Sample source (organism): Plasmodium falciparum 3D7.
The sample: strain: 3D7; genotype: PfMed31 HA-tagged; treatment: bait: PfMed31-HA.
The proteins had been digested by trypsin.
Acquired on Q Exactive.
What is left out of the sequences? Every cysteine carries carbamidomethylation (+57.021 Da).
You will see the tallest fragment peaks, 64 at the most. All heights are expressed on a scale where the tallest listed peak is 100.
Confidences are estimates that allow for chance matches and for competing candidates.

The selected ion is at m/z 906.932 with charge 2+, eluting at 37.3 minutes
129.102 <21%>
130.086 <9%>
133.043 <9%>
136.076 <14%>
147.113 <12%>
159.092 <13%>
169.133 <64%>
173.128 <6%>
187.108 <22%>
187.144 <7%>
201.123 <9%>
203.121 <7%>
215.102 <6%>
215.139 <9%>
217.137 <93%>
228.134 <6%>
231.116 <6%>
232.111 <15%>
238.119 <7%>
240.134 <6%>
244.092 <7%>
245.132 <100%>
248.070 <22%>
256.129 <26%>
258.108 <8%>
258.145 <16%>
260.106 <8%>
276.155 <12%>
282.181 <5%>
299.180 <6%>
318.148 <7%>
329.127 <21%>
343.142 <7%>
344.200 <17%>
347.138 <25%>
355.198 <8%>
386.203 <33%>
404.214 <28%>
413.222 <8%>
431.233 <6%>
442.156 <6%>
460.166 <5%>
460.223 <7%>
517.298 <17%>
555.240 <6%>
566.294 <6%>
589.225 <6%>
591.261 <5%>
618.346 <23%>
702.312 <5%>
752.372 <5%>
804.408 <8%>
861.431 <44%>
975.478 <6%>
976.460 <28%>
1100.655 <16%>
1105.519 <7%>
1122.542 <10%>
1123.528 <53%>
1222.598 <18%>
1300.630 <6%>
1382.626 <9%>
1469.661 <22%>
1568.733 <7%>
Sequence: LMVSCVFN[+0.9840]GGETIQEK
P(correct): 0.99
Modifications: deamidation on N8
Backbone bonds with an ion: 13 of 15
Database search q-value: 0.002
Protein match: High molecular weight rhoptry protein 2 (RhopH2, C0H571)
Location: 847-862
Precursor neutral mass: 1811.849 Da
Matched peaks: {"245.132": "b(2)", "217.137": "a(2)", "1123.528": "y(10)", "861.431": "y(8)", "386.203": "y(3)-H2O", "404.214": "y(3)", "976.460": "y(9)", "347.138": "internal VSC", "618.346": "y(5)", "248.070": "internal SC", "187.108": "internal VS", "1469.661": "y(13)", "329.127": "internal VSC-H2O", "129.102": "y(1)-H2O", "1222.598": "y(11)", "344.200": "b(3)", "517.298": "y(4)", "258.145": "y(2)-H2O", "232.111": "internal CV-CO", "147.113": "y(1)", "276.155": "y(2)", "130.086": "y(1)-NH3", "1382.626": "y(12)", "133.043": "C(cam) immonium", "215.139": "internal TI", "804.408": "y(7)", "258.108": "internal QE", "413.222": "b(4)-H2O", "260.106": "internal CV", "203.121": "internal MV-CO", "187.144": "internal TI-CO", "244.092": "internal GGE", "1105.519": "y(10)-H2O", "318.148": "internal MVS", "1568.733": "y(14)", "231.116": "internal MV", "431.233": "b(4)", "591.261": "b(5)"}